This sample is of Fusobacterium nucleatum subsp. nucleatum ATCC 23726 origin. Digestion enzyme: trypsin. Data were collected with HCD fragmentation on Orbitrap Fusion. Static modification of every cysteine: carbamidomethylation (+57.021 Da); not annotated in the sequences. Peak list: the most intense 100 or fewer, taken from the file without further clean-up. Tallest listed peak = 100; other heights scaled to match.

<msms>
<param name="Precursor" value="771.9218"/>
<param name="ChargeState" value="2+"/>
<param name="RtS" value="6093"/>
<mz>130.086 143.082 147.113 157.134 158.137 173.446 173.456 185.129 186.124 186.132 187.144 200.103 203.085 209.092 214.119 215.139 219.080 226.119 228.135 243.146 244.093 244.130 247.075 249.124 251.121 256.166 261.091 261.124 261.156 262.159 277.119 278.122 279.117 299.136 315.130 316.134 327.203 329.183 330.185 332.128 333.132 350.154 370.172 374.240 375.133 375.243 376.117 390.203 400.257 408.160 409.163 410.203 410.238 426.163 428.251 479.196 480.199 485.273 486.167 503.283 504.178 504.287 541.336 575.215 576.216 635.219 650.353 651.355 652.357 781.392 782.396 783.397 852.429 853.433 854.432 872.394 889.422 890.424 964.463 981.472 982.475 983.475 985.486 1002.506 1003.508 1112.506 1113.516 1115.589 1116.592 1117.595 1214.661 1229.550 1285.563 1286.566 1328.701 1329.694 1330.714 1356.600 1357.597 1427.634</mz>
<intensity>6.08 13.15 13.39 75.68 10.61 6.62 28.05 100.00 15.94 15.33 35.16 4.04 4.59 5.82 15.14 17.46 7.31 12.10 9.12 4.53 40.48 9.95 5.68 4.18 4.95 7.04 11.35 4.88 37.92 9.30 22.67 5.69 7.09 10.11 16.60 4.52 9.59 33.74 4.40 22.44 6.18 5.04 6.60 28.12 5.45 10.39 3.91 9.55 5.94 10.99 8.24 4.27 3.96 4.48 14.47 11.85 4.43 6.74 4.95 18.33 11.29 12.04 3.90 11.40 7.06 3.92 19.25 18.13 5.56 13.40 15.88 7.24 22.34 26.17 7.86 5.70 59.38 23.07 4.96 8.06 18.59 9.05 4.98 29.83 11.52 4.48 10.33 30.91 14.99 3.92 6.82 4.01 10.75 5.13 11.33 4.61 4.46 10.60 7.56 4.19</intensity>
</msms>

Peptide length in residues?
A total of 13 residues.

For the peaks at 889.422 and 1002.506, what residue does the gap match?
Gap of 113.084 observed, consistent with residue mass 113.084 for leucine or isoleucine (L/I).

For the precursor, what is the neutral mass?
1541.829 Da, from (m/z − 1.00728) × 2.

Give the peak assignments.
{"889.422": "y(7)", "187.144": "a(2)", "329.183": "b(3)", "1115.589": "y(9)", "1002.506": "y(8)", "890.424": "y(7) isotope", "215.139": "b(2)", "1116.592": "y(9) isotope", "428.251": "b(4)", "1003.508": "y(8) isotope", "1328.701": "y(11)", "327.203": "INV internal", "1214.661": "y(10)", "400.257": "a(4)", "872.394": "y(7)-NH3", "985.486": "y(8)-NH3", "1329.694": "y(11) isotope", "330.185": "b(3) isotope", "410.238": "b(4)-H2O", "1117.595": "y(9) 2nd isotope", "541.336": "b(5)"}

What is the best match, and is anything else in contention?
TINVIIPYYGYAR
How sure: 99%
Probably mixed in: IAAGDMEAMFELNK (2+, m/z 770.37): y(1) 147.113, b(2) 185.129, b(3) 256.166, y(2) 261.156, y(3) 374.240, y(4) 503.283, y(5) 650.353, y(6) 781.392, y(7) 852.429, y(8) 981.472, y(9) 1112.506